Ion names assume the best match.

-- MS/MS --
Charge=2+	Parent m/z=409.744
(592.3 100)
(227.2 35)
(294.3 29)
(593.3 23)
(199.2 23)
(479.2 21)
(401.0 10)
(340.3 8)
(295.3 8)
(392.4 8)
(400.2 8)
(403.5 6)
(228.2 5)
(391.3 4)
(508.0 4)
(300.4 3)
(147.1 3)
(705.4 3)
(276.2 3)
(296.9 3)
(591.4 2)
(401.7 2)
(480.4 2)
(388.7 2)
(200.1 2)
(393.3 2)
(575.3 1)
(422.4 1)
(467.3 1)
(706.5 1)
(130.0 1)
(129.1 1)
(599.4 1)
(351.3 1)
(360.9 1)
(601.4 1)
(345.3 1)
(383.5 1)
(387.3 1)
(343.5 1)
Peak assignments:
y6	592.3
b2	227.2
y6 isotope	593.3
a2	199.2
y5	479.2
parent-H2O++	401.0
b3	340.3
y1	147.1
y7	705.4
y6++	296.9
y5 isotope	480.4
y7 isotope	706.5
Best hit: ILLGAM[Oxidation]GK
Confidence: secure, 99%
Share of listed intensity explained: 70%
Backbone bonds with an ion: 4 of 7
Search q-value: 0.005
Residues the ladder does not order: G4-G7

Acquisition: Species in the dataset: Bathymodiolus thermophilus and Bathymodiolus azoricus. Conditions of this sample: material: gill tissue. For digestion, trypsin was used. Fragments were measured at unit resolution, so match them within 0.5 m/z.